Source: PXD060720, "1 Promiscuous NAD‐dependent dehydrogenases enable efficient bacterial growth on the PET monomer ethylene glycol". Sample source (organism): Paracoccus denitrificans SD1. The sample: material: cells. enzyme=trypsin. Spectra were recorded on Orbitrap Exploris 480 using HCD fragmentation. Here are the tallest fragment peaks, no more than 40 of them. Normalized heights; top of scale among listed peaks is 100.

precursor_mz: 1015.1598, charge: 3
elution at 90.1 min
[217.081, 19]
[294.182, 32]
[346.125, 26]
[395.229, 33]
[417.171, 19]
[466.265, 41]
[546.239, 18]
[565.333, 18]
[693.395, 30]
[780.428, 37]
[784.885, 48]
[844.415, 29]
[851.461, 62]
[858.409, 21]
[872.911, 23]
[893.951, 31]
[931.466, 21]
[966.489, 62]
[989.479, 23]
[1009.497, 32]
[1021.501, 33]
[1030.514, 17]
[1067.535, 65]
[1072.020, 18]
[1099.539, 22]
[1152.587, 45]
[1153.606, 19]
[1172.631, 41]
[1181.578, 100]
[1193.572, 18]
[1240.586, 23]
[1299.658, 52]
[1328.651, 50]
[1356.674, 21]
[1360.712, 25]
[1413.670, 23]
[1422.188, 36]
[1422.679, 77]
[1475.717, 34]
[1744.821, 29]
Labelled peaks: y2 +FK = 294.18; y3 +T = 395.23; y4 +A = 466.27; y5 +V = 565.33; y7 +GA = 693.40; y8 +S = 780.43; y9 +A = 851.46; y10 +D = 966.49; y11 +T = 1067.54; y12 +N = 1181.58; y13 +F = 1328.65; y14 +F = 1475.72; y17 +GPD = 1744.82; y17^2+ = 872.91; y26^2+ = 1422.19; b5 = 546.24; b10 = 1152.59; b11 +F = 1299.66; b12 +G = 1356.67; b14^2+ +PD = 784.89; b15^2+ +F = 858.41; y26-17^2+ = 1413.67; b9-18 = 1021.50; prec-17^3+ = 1009.50; int SE = 217.08; int SEE = 346.13; y26^2+ isotope = 1422.68
Hits: {"TVSEELDKHLFGPDFFNTDASGAVATFK": 0.99}
Elemental formula: C138H203N33O45; Calculated mass: 3042.4611 Da; Mass error: -1.2 ppm; Share of listed intensity explained: 78%; Bonds covered: 17 of 27; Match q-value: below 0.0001